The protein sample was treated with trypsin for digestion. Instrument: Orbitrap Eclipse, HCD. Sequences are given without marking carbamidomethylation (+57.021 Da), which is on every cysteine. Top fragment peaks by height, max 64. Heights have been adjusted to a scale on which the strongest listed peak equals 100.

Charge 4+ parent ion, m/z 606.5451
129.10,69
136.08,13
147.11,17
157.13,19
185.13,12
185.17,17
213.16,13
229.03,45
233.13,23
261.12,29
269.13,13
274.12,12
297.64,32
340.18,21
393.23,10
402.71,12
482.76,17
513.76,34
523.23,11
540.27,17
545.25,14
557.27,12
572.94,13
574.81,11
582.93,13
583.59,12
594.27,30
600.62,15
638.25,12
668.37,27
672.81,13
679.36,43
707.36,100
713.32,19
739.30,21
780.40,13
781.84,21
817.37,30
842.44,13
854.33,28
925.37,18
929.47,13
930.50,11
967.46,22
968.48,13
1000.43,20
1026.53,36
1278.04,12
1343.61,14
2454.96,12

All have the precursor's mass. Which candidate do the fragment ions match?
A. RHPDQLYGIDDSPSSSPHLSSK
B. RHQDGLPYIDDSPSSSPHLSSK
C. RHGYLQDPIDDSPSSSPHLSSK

The answer is RHQDGLPYIDDSPSSSPHLSSK, option B. Matches among the b and y ions: 8 for A, 14 for B and 8 for C.

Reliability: 0.99
Fragment annotation: y1 = 147.11 | y6 = 668.37 | y8 = 842.44 | y9 = 929.47 | y10 = 1026.53 | y10²⁺ = 513.76 | y13 = 1343.61 | y16³⁺ = 572.94 | b4²⁺ = 269.13 | b5 = 594.27 | b5²⁺ = 297.64 | b6 = 707.36 | b7²⁺ = 402.71 | b8 = 967.46 | y1-H2O = 129.10 | a6 = 679.36 | immonium Y = 136.08